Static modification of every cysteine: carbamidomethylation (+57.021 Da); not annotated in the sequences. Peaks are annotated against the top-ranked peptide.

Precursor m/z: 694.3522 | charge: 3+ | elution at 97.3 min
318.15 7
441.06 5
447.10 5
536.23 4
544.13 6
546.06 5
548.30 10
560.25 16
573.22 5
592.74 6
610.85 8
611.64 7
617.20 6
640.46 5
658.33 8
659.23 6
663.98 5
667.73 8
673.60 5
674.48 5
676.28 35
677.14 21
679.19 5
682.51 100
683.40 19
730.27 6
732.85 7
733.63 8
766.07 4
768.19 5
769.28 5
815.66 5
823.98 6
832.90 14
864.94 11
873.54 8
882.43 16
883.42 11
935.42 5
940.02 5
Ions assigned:
318.15 b3
447.10 y4
548.30 y5
560.25 y10^2
610.85 y11^2
617.20 b6
667.73 y12-NH3^2 or y12-H2O^2
676.28 y12^2
730.27 b7
732.85 y13^2
832.90 y15^2
882.43 y16^2
Likeliest peptide: FGIVEALMTTVHSM[Oxidation]TATQK
Chance of being right: 0.70
Runners-up: FGIVEALM[Oxidation]TTVHSMTATQK 0.25
Measured neutral mass: 2080.035 Da

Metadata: The protease used was trypsin. Tandem mass spectra were obtained by CID. Fragment tolerance: 0.5 m/z.